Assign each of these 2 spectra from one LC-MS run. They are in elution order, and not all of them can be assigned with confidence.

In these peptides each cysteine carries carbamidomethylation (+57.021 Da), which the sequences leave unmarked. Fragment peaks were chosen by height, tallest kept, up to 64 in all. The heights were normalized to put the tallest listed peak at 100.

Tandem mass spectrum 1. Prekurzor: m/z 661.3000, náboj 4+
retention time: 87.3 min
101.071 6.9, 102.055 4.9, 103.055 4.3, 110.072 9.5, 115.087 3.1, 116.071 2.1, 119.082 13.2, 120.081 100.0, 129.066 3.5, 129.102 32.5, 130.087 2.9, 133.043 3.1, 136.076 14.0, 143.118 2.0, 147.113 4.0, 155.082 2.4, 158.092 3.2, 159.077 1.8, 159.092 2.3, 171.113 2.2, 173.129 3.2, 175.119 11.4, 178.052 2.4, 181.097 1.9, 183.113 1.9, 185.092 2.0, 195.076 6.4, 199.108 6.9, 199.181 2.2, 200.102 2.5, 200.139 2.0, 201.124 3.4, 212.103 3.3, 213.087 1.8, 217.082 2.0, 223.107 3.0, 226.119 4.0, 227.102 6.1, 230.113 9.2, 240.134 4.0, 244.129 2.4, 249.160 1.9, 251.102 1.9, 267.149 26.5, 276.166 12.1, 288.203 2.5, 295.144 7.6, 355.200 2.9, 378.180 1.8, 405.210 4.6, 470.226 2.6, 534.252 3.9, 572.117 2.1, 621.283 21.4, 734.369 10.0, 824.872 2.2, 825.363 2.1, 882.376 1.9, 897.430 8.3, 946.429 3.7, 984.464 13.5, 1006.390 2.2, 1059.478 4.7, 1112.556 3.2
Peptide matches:
1. FFTQ(deam)PEKDFCNDKSYISEETR: 0.55
2. FFTQPEKDFCNDKSYISEETR picked at isotope +1: 0.40
The extra dalton could be deamidation or an isotope peak.
Protein match: Sister chromatid cohesion protein PDS5 homolog A (PDS5A, Q29RF7)
Matched peaks (best match): y1 at 175.119, y2 at 276.166, y3 at 405.210, y4 at 534.252, y5 at 621.283, y6 at 734.369, y7 at 897.430, y8 at 984.464, y9 at 1112.556, y13++ at 824.872, y14++ at 882.376, y15++ at 946.429, y17++ at 1059.478, b2 at 295.144, y1-NH3 at 158.092, b3-H2O at 378.180, a2 at 267.149, IS-CO internal at 173.129, IS-H2O internal at 183.113, Q(deam)P-CO internal at 199.108, IS internal at 201.124, SE internal at 217.082, SY-CO internal at 223.107, Q(deam)P internal at 227.102, KD internal at 244.129, SY internal at 251.102, PEK internal at 355.200, PEKD internal at 470.226, immonium E at 102.055, immonium F at 120.081, immonium C(cam) at 133.043, immonium Y at 136.076

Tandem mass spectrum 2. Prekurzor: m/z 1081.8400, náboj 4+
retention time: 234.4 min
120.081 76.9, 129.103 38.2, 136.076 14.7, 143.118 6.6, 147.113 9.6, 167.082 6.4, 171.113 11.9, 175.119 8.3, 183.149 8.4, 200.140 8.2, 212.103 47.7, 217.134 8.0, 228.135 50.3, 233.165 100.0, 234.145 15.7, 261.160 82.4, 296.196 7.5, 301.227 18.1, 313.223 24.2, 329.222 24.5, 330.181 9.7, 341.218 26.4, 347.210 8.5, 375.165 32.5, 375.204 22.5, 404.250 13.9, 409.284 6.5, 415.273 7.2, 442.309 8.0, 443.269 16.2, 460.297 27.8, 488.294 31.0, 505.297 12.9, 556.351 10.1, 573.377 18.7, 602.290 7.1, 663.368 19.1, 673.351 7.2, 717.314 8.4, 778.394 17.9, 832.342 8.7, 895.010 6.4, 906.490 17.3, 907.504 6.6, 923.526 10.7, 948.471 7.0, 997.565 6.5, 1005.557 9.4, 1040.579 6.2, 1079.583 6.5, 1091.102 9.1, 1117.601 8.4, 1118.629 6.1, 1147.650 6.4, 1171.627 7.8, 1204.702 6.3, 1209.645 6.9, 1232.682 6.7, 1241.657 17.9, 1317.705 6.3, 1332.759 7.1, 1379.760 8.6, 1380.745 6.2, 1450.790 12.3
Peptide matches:
1. LFIGGLPNYLNDDQVKELLTSFGPLKAFNLVKDSATGLSK picked at isotope +1: 0.90
Modifications: none; Molecular formula: C199H316N48O59; Share of listed intensity explained: 77%; Protein match: Splicing factor U2AF 65 kDa subunit (U2AF2, P26368); Order not shown by the fragments: L1-F2, I3-G5, P7-V15, K16-L18, S21-F22, P24-K26, S34-A35, G37-L38
Matched peaks: y1 at 147.113, y2 at 234.145, y4 at 404.250, y5 at 505.297, y7 at 663.368, y8 at 778.394, y9 at 906.490, y10 at 1005.557, y11 at 1118.629, y12 at 1232.682, y13 at 1379.760, y14 at 1450.790, y17++ at 895.010, y18++ at 923.526, y20++ at 1040.579, y21++ at 1091.102, y22++ at 1147.650, y25++ at 1332.759, y34+++ at 1241.657, b2 at 261.160, b5 at 488.294, y1-H2O at 129.103, y3-H2O at 329.222, a2 at 233.165, IG-CO internal at 143.118, IG internal at 171.113, KA internal at 200.140, PN internal at 212.103, LN internal at 228.135, LKA internal at 313.223, IGGL internal at 341.218, KAF internal at 347.210, PNY internal at 375.165, FNL internal at 375.204, PNYLN internal at 602.290, immonium F at 120.081, immonium Y at 136.076

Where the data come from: The sample was taken from Homo sapiens. Nuclear protein extraction from stimulated PBMCs, tryptic digestion, LC-MS/MS on a Q Exactive high-resolution mass spectrometer. The sample: material: peripheral blood mononuclear cells; treatment: inflammatory stimulation; extract: nuclear proteins; method: Q Exactive LC-MS/MS. Proteins were digested with trypsin. Peptides were fragmented with HCD.